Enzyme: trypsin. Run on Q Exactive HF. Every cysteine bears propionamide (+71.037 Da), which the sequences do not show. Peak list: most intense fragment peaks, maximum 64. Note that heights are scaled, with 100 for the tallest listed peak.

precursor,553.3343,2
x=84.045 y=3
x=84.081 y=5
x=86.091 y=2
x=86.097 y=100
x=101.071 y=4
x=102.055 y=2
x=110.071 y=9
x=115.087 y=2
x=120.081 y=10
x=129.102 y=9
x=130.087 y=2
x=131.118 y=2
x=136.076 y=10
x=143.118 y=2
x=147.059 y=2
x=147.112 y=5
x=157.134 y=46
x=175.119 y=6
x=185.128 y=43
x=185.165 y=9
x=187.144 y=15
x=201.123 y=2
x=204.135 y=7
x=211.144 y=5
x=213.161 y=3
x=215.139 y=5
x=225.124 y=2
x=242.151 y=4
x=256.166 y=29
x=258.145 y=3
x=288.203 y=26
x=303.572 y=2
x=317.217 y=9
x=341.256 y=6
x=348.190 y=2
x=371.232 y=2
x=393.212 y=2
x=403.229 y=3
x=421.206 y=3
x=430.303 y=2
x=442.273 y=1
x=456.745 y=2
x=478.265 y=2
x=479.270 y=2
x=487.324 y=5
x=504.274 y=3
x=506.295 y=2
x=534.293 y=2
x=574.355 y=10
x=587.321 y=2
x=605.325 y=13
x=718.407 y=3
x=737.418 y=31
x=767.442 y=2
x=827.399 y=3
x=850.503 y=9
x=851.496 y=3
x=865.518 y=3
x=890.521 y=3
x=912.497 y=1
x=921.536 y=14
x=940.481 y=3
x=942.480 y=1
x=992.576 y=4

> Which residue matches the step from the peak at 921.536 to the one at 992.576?
They sit 71.040 apart, and that matches alanine (A) (residue mass 71.037).

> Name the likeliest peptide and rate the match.
#1 LAAIYSGLLGK (prob. 99%)

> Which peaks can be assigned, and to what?
y_1 (147.112); y_2 (204.135); y_3 (317.217); y_4 (430.303); y_5 (487.324); y_6 (574.355); y_7 (737.418); y_8 (850.503); y_9 (921.536); y_10 (992.576); b_2 (185.128); b_3 (256.166); y_1-H2O (129.102); y_1-NH3 (130.087); a_2 (157.134); SGL internal (258.145); AIY internal (348.190); SGLL internal (371.232); IYSG internal (421.206); imm(K-NH3) (84.081); imm(L/I) (86.097); imm(Y) (136.076)

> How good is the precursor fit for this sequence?
That is an error of -0.2 ppm, since the calculated m/z is 553.3344.

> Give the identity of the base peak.
m/z 86.097 is due to imm(L/I), that is, the immonium ion of leucine or isoleucine.